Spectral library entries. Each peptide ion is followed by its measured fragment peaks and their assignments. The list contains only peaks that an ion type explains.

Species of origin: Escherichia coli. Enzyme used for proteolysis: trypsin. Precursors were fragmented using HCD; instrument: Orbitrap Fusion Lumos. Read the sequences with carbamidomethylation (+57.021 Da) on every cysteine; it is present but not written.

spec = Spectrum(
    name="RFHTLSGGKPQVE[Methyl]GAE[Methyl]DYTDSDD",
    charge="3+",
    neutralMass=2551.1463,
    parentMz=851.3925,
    mzs=[203.067,217.082,249.072,318.094,336.104,419.142,441.236,451.132,492.774,542.285,552.179,654.863,715.244,726.392,726.894,790.421,830.269,845.388,861.951,919.464,984.539,1000.996,1042.516,1043.019,1051.519,1109.032,1109.533,1152.548,1153.048],
    intensities=[24,10,31,10,19,10,8,16,17,7,26,22,12,20,21,28,10,51,49,100,14,54,9,15,39,48,76,15,26],
    ion=["internal DS","internal TD","y2","y3-H2O","y3","internal TDSD","b3","y4","b9++","b4","y5","b12++","y6","b13++","b13++ 13C","b15++","y7","precursor-H2O+++","b16++","b17++","b9","b18++","b19-H2O++","b19-H2O++ 13C","b19++","b20++","b20++ 13C","b21++","b21++ 13C"]
)
Estimated confidence: very likely, 90%

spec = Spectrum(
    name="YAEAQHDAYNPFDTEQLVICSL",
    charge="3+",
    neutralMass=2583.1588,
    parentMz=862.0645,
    mzs=[201.124,219.135,360.157,361.155,379.166,492.251,582.243,591.319,630.769,704.305,718.307,803.335,812.343,832.463,867.857,868.359,876.863,886.373,932.384,940.893,941.394,988.431,988.926,997.436,997.936,1038.462,1046.970,1049.436,1095.006,1103.512,1104.013,1163.479,1183.527,1184.029,1421.704,1522.626],
    intensities=[23,83,26,28,100,44,28,13,11,9,21,9,35,9,10,15,12,18,17,28,41,12,23,57,90,25,78,38,17,26,66,91,24,47,14,11],
    ion=["y2-H2O","y2","internal PFD","y3-H2O","y3","y4","b10++","y5","b11++","b12++","internal PFDTEQ","b14-H2O++","b14++","y7","b15-H2O++","b8-H2O","b15++","b8","b16-NH3++","b16++","b16++ 13C","b17-H2O++","b17-NH3++","b17++","b17++ 13C","b18-NH3++","b18++","b9","b19-NH3++","b19++","b19++ 13C","b10","b20++","b20++ 13C","y12","b13"]
)
Estimated confidence: near certain, 99%